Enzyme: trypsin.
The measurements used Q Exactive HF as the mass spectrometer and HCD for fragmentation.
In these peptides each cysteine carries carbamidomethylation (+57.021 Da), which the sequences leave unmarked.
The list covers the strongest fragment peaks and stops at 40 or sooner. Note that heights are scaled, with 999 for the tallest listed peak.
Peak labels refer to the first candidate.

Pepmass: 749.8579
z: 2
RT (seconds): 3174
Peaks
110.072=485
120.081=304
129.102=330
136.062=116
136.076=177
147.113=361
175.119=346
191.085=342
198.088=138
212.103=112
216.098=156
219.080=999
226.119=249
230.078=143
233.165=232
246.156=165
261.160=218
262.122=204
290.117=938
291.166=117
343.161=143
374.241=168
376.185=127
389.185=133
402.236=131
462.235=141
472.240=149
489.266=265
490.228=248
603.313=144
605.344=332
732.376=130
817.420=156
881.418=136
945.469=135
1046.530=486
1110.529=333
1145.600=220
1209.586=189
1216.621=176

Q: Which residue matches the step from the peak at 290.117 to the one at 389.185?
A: Difference 99.068, in line with valine (V) (residue mass 99.068).

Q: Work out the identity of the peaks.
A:
| m/z | ion |
|---|---|
| 175.119 | y1 |
| 246.156 | y2 |
| 605.344 | y5 |
| 881.418 | y7 |
| 1110.529 | y9 |
| 1209.586 | y10 |
| 219.080 | b2 |
| 290.117 | b3 |
| 389.185 | b4 |
| 817.420 | y7-CH4SO |
| 1046.530 | y9-CH4SO |
| 1145.600 | y10-CH4SO |
| 226.119 | b3-CH4SO |
| 191.085 | a2 |
| 262.122 | a3 |
| 136.076 | Y immonium |

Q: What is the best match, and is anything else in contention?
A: M[Oxidation]AAVTQM[Oxidation]EPVYAR
Certainty: 99%

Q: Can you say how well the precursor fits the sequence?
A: +3.8 ppm, based on a calculated m/z of 749.8551.